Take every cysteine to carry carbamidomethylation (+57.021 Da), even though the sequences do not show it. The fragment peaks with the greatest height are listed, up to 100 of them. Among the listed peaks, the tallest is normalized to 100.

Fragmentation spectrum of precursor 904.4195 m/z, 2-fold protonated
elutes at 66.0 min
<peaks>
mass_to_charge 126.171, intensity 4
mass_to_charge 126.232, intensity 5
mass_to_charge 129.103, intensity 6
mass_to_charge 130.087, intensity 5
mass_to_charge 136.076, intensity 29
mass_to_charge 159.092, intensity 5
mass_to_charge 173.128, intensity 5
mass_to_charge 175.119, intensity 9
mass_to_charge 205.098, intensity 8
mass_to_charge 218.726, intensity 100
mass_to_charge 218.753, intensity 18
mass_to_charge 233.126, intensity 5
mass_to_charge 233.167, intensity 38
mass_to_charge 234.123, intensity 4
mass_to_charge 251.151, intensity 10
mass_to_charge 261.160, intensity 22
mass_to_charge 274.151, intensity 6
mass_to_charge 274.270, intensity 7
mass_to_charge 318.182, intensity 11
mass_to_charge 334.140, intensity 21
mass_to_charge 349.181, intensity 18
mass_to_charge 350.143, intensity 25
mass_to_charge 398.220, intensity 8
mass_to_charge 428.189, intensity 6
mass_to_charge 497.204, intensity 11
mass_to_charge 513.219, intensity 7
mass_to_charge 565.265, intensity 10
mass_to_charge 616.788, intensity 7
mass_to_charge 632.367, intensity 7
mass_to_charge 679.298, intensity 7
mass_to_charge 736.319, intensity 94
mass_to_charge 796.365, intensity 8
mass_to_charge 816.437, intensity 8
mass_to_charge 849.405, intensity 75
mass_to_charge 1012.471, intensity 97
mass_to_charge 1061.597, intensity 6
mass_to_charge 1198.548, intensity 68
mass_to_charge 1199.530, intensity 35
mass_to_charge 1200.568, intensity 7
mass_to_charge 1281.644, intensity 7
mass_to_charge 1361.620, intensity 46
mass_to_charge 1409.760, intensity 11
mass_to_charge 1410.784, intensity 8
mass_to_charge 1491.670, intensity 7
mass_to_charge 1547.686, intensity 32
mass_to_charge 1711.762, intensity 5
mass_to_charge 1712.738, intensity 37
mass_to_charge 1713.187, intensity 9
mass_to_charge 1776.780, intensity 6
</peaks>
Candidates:
- IFGEYWYLGNSESSR - 0.99
Modifications: none
Chemical formula: C83H114N20O26
Calculated mass: 1806.8213 Da
Taxon: Drosophila melanogaster
Order not shown by the fragments: I1-F2, S11-E12
Fragment annotation: y1 175.119; y3 349.181; y5 565.265; y6 679.298; y7 736.319; y8 849.405; y9 1012.471; y10 1198.548; y11 1361.620; y13 1547.686; b2 261.160; b3 318.182; b6 796.365; a2 233.167; int FG 205.098; int FGE 334.140; int FGEY 497.204; immonium Y 136.076; immonium W 159.092

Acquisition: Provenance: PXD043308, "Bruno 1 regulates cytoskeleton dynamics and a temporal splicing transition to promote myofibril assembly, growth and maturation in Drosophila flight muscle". The sample originates from Drosophila melanogaster. Recorded for this sample: material: flight muscle. The enzyme used for digestion was trypsin. Data were collected with HCD fragmentation on Q Exactive HF.